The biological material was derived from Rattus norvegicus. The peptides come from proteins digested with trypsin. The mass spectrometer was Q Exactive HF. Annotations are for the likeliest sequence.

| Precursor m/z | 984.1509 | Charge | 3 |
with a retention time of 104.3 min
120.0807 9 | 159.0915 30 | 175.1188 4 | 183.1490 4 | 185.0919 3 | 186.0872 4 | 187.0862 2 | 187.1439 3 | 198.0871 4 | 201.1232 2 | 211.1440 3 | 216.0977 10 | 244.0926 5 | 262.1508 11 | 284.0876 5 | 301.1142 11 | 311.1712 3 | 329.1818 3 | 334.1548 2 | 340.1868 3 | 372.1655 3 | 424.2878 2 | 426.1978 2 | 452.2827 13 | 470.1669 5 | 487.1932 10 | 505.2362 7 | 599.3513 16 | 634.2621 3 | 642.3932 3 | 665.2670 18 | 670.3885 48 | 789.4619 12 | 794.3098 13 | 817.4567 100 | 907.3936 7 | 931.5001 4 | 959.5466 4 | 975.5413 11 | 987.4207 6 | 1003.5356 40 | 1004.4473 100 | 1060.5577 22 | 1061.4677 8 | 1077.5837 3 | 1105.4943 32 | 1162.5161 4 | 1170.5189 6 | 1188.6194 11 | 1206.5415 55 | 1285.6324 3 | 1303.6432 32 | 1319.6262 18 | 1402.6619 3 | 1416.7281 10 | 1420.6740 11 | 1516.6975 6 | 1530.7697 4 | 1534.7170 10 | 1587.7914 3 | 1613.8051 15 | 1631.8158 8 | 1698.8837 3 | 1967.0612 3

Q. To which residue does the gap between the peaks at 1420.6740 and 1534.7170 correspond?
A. The difference is 114.0430, which corresponds to asparagine (N), residue mass 114.0429.

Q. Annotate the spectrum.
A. y1 +R (175.1188), y2 +S (262.1508), y5 +GGE (505.2362), y6 +C[+57.0215] (665.2670), y7 +E (794.3098), y8 +L (907.3936), y9 +P (1004.4473), y10 +T (1105.4943), y11 +T (1206.5415), y12 +L (1319.6262), y13 +T (1420.6740), y14 +N (1534.7170), b1 +[+304.2071]-F (452.2827), b2 +F (599.3513), b3 +A (670.3885), b4 +F (817.4567), b5 +W (1003.5356), b6 +G (1060.5577), b7 +Q (1188.6194), b8 +D (1303.6432), b9 +L (1416.7281), b10 +N (1530.7697), b11 +T (1631.8158), y4-17^2+ (216.0977), y9-17 (987.4207), y13-18 (1402.6619), y14-18 (1516.6975), b8-18 (1285.6324), b11-18 (1613.8051), a1 (424.2878), a3 (642.3932), a4 (789.4619), a5 (975.5413), int. PL-28 (183.1490), int. GQ (186.0872), int. PL (211.1440), int. QD (244.0926), int. GQD (301.1142), int. LNT-18 (311.1712), int. LNT (329.1818), int. FW (334.1548), int. PLE (340.1868), int. WGQ (372.1655), int. WGQD (487.1932), Imm-F (120.0807), Imm-W (159.0915)

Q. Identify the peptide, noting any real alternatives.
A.
* [+304.2071]-FFAFWGQDLNTLTTPLEC[+57.0215]GGESR, probability 0.99

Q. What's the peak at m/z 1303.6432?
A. mz=1303.6432; ion=b8; description=the first 8 residues (FFAFWGQD), charge 1+

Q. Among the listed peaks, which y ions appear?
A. y1, y2, y5, y6, y7, y8, y9, y10, y11, y12, y13 and y14.